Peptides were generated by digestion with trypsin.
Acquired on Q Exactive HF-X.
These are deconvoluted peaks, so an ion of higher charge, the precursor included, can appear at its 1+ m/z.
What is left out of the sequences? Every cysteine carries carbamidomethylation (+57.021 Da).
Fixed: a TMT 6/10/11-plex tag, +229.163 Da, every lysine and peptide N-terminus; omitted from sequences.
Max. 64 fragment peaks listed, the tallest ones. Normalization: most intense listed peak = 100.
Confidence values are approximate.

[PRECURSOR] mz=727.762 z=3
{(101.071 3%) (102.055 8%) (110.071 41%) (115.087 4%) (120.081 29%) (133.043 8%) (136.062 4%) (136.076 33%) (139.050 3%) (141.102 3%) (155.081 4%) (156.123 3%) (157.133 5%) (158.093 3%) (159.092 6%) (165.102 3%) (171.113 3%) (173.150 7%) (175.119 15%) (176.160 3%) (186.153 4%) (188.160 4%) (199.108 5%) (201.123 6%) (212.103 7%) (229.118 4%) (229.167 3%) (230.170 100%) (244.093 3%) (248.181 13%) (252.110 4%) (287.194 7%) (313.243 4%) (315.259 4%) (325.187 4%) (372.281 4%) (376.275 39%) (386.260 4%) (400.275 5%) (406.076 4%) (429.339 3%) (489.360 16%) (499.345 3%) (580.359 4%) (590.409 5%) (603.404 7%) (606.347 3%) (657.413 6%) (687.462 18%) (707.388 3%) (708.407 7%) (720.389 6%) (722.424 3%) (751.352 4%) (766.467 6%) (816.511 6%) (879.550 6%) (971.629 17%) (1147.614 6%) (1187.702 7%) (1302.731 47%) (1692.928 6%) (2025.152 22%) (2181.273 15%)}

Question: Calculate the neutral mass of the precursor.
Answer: It comes to 2180.264 Da, via (m/z − 1.00728) × 3.

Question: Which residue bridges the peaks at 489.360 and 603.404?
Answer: That is a gap of 114.044, so it matches asparagine (N) (residue mass 114.043).

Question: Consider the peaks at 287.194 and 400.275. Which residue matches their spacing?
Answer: The residue matching the gap of 113.081 is leucine or isoleucine (L/I), residue mass 113.084.

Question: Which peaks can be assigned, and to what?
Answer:
376.275,y1
489.360,y2
603.404,y3
766.467,y4
879.550,y5
287.194,b1
400.275,b2
499.345,b3
971.629,b5
1187.702,b7
1302.731,b8
708.407,b9 2+
1692.928,b11
372.281,a2
2181.273,precursor
102.055,E immonium
136.076,Y immonium
230.170,tag ion

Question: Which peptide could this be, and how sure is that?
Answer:
1. GIVKDSEDIYNLK [99%]

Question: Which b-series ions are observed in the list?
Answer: b1, b2, b3, b5, b7, b8, b9 and b11.

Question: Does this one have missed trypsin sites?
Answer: 1, located after K4.

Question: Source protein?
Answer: Carboxymethylenebutenolidase homolog (CMBL, Q96DG6), residues 156 to 168.

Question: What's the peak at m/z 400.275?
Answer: m/z 400.275, ion b2, the first 2 residues (GI), charge 1+.